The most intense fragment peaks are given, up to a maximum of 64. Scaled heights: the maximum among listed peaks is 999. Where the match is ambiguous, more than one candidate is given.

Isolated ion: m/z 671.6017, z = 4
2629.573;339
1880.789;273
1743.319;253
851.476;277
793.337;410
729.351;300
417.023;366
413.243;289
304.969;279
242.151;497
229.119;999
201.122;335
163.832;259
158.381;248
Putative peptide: VEIAPEVIEVIAGIAASEVDGVAEM[+15.9949]R - possible, 60%
Measured neutral mass: 2682.378 Da
Peak labels:
| m/z | ion |
|---|---|
| 201.122 | a2 |
| 229.119 | b2 |
| 242.151 | IAG internal |
| 413.243 | b4 |
| 729.351 | y7-CH4SO |
| 793.337 | y7 |
| 851.476 | b8 |

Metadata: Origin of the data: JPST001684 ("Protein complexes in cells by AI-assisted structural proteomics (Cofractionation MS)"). Biological source: Bacillus subtilis subsp. subtilis str. 168. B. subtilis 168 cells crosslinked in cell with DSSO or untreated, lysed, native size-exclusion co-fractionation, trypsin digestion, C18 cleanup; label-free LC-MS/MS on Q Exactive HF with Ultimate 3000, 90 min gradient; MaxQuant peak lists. Recorded for this sample: strain: 168. Peptides were produced with trypsin as the protease.